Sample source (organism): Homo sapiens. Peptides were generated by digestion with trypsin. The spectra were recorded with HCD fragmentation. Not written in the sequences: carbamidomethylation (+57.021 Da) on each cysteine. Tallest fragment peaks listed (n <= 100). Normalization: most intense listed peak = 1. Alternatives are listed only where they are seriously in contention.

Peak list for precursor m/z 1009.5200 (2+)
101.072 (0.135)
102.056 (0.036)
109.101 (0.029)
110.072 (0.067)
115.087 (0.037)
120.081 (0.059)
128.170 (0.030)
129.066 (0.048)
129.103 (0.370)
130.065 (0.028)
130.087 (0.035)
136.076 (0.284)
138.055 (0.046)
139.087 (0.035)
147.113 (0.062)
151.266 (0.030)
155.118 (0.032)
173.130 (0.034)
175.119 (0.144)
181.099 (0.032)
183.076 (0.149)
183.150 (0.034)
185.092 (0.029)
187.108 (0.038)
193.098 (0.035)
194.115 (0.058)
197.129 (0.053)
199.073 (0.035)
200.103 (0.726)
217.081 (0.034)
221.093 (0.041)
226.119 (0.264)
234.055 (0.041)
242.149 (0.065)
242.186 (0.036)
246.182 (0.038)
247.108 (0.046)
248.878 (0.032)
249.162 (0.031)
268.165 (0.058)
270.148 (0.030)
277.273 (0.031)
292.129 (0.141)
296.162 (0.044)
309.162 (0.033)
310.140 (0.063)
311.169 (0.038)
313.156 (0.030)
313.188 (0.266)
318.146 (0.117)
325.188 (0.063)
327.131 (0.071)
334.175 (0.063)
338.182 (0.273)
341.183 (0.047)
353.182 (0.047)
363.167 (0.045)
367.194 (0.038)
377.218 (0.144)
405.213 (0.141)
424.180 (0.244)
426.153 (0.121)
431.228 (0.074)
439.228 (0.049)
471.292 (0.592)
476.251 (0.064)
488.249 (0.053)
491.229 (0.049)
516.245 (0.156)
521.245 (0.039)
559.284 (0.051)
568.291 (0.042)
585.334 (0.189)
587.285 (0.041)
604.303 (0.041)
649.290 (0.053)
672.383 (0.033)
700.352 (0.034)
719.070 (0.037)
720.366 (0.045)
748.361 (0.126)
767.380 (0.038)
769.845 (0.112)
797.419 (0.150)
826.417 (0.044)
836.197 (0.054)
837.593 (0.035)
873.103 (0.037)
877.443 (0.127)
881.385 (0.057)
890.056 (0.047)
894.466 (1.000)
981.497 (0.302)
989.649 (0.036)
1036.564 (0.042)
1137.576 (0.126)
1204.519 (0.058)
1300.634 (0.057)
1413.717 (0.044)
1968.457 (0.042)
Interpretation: AQIAGYLYGVSPPDNPQVK selected as M+1
Estimated probability: 90%
Other contenders: n/a
Modified residues: none | Chemical formula: C92H141N23O28 | Theoretical neutral mass: 2016.0316 Da | Intensity explained: 66% | Backbone bonds with an ion: 13 of 18
Annotation: 101.072 = imm. Q | 129.066 = internal AG | 129.103 = y1-H2O | 130.087 = y1-NH3 | 136.076 = imm. Y | 147.113 = y1 | 183.076 = b2-NH3 | 185.092 = internal SP | 187.108 = internal VS | 193.098 = internal GY-CO | 200.103 = b2 | 221.093 = internal GY | 226.119 = internal PQ | 242.149 = internal QI | 246.182 = y2 | 292.129 = internal AGY | 296.162 = b3-NH3 | 310.140 = internal PPD | 313.188 = b3 | 325.188 = internal PQV | 327.131 = internal PDN | 334.175 = internal GYL | 341.183 = internal GVSP | 367.194 = b4-NH3 | 405.213 = internal IAGY | 424.180 = internal PPDN | 439.228 = internal NPQV | 471.292 = y4 | 585.334 = y5 | 587.285 = b6-NH3 | 604.303 = b6 | 649.290 = internal PPDNPQ | 700.352 = y6 | 797.419 = y7 | 877.443 = y8-NH3 | 894.466 = y8 | 981.497 = y9 | 1036.564 = b10 | 1137.576 = y11 | 1300.634 = y12 | 1413.717 = y13